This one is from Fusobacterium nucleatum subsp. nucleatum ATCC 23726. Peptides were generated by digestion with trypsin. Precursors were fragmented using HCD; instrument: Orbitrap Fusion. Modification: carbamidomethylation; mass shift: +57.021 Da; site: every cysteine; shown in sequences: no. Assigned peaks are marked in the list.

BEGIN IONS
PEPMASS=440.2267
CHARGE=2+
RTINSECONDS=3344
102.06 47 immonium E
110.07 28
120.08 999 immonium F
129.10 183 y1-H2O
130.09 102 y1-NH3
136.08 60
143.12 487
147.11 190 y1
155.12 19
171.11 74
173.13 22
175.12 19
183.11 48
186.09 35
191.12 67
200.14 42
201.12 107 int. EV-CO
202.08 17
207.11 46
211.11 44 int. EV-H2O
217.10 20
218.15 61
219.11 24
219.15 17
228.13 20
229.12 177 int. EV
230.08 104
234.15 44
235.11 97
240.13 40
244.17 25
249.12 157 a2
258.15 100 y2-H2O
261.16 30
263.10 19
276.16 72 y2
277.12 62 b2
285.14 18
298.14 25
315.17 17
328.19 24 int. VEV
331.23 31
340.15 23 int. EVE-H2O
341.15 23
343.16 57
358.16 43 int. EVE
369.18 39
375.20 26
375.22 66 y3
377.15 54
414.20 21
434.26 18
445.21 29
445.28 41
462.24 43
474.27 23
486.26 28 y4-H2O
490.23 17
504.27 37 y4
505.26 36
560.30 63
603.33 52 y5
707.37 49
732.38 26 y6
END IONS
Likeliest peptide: FEVEVEK
Reliability: near certain
Competing matches: none
Calculated mass: 878.4385 Da
Precursor mass error: +0.3 ppm
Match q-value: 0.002
From protein: Putative glutaconyl-CoA decarboxylase subunit gamma (HMPREF0397_0762, D5RC27)
Protein positions: 12-18
Taxon: Fusobacterium nucleatum
Neutral mass: 878.439 Da
Order not shown by the fragments: none